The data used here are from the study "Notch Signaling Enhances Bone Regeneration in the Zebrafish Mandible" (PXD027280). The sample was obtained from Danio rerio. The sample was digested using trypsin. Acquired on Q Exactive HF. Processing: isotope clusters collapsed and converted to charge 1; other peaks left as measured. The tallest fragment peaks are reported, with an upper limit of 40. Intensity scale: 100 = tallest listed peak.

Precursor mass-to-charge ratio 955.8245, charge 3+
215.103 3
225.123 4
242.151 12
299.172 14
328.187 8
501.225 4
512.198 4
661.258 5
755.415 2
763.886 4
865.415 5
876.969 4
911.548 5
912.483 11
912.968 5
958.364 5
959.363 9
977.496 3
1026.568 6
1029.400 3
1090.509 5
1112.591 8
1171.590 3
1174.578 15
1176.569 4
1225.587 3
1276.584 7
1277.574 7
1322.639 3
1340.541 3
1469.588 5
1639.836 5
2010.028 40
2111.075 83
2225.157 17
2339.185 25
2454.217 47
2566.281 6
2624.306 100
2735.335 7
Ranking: {"IQGLDDITGEALIQQEDDRPEALVAR": "99%"}
Modifications: none
Share of listed intensity explained: 74%
Backbone bonds with an ion: 13 of 25
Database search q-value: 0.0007
Source protein: Adenylate kinase 4, mitochondrial (ak4, Q6NUY0)
Protein's organism: Danio rerio
Neutral mass: 2864.452 Da
Residues whose order the peaks leave open: I1-Q2, G9-E10, Q14-D17, R19-R26
Fragment matches:
2624.306: y24
2111.075: y19
2454.217: y22
2010.028: y18
2339.185: y21
299.172: b3
242.151: b2
912.483: y16++
1112.591: y20++
2735.335: y25-NH3
1026.568: y9
1639.836: y14
911.548: y8
763.886: y13++
876.969: y15++
225.123: b2-NH3